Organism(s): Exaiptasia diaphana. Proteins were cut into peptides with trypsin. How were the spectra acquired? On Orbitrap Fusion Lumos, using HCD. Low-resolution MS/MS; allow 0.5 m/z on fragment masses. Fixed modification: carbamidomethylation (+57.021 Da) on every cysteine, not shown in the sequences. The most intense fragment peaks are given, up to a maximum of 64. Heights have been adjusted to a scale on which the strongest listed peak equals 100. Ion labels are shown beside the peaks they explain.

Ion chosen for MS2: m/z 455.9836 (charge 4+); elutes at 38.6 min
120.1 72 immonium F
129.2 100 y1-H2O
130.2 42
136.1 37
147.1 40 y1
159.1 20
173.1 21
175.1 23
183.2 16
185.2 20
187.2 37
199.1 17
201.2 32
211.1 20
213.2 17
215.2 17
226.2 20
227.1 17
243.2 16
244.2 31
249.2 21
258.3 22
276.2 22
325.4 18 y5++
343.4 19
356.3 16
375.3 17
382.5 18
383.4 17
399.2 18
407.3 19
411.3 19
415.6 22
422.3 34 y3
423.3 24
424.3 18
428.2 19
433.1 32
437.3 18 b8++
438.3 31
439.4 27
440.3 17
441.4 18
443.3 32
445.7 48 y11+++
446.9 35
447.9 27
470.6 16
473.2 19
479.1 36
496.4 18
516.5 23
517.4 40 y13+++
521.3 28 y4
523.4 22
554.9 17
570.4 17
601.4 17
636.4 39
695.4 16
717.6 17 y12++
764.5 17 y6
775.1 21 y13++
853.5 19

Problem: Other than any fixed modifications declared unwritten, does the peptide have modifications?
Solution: The answer is no.

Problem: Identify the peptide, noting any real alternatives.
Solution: NGTDVDRDALDKVFQK
Confidence in the match: almost certain, 99%

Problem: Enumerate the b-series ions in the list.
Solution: b8.

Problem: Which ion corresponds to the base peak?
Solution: m/z 129.2 = y1-H2O; the last residue (K), charge 1+ after loss of water.